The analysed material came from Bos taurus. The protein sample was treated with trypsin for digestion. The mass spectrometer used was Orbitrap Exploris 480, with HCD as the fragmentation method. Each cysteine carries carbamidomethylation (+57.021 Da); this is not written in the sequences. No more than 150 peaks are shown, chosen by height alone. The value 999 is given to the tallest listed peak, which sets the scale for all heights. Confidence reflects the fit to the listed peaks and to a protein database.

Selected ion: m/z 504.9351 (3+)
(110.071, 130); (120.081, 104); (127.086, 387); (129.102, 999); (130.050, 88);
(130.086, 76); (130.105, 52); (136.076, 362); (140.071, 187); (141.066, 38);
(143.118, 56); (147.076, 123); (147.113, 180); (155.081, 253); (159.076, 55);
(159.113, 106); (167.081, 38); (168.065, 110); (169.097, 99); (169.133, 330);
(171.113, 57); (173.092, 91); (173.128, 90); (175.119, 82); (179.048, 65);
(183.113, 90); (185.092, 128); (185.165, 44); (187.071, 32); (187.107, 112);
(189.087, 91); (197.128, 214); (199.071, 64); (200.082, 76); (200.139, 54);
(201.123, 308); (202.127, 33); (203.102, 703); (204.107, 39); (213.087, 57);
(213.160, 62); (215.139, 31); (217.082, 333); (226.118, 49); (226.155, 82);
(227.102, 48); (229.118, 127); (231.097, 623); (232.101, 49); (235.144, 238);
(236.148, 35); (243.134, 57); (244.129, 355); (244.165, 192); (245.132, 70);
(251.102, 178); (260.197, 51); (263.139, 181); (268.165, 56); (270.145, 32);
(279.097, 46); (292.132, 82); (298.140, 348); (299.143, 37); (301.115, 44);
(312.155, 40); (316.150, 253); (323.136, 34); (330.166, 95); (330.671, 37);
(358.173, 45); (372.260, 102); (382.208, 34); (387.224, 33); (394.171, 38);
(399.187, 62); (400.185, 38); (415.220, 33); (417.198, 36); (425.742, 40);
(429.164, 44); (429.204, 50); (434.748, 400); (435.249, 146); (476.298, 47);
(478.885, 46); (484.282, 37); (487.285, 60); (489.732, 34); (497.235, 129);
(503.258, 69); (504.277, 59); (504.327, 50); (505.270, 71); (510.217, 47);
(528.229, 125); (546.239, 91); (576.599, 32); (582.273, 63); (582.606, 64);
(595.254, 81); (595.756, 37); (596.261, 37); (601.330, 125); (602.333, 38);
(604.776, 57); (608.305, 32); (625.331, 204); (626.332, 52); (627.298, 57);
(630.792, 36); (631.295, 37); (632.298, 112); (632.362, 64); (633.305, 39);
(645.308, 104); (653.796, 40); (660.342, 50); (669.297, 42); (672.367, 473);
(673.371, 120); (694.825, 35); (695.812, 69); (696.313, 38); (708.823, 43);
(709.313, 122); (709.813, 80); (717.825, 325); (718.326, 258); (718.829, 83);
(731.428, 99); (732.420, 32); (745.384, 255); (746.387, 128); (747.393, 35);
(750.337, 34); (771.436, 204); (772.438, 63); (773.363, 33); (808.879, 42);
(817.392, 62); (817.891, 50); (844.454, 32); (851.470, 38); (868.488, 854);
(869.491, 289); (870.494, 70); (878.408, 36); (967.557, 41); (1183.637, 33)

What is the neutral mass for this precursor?
That works out to 1511.783 Da: (m/z − 1.00728) × 3.

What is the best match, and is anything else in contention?
TEVSEVPVANDKPK (99%)

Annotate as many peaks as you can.
129.10	y1-18
130.09	y1-17
130.11	y1-18 iso1
147.11	y1
203.10	a2
204.11	a2 iso1
213.09	b2-18
226.16	y2-18
231.10	b2
232.10	b2 iso1
235.14	y4-18^2
244.17	y2
268.17	PVA internal
298.14	EVS-18 internal
299.14	EVS-18 internal iso1
301.12	AND internal
312.16	b3-18
316.15	EVS internal
330.17	b3
358.17	NDK internal
372.26	y3
382.21	PVAN internal
399.19	b4-18
400.19	VAND internal
415.22	VSEV internal
417.20	b4
425.74	y8-18^2
434.75	y8^2
435.25	y8^2 iso1
484.28	y9^2
487.29	y4
497.24	PVAND internal
528.23	b5-18
546.24	b5
601.33	y5
602.33	y5 iso1
625.33	PVANDK internal
626.33	PVANDK internal iso1
627.30	b6-18
645.31	b6
672.37	y6
673.37	y6 iso1
771.44	y7
772.44	y7 iso1
868.49	y8
869.49	y8 iso1
870.49	y8 iso2
967.56	y9
1183.64	y11

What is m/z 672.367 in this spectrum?
Identity of m/z 672.367: y6 - the last 6 residues (ANDKPK), charge 1+.

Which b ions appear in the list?
b2, b3, b4, b5 and b6.